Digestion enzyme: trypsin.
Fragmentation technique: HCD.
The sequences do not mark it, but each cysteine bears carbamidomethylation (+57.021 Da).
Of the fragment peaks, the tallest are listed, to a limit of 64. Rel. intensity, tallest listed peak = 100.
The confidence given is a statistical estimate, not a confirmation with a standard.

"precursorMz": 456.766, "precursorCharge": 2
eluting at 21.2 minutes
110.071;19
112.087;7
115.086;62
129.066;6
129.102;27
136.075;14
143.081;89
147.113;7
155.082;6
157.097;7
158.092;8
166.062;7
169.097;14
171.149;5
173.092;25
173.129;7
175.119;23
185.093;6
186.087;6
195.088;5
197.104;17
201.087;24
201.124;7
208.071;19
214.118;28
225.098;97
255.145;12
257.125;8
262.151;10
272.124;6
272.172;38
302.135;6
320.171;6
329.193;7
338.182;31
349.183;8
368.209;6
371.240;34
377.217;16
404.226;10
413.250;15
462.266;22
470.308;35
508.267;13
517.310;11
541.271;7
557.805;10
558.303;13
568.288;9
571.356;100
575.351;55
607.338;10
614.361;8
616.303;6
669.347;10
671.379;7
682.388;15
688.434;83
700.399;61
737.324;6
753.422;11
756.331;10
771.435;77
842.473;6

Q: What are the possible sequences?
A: SHLILSSR, confident, 99%

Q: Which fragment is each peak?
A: b2 = 225.098 | y6 = 688.434 | y5 = 575.351 | b3 = 338.182 | y1 = 175.119 | y4 = 462.266 | imm. H = 110.071 | a2 = 197.104 | y7^2+ = 413.250 | y2 = 262.151 | y3 = 349.183 | y1-NH3 = 158.092 | imm. R-NH3 = 112.087 | b3-H2O = 320.171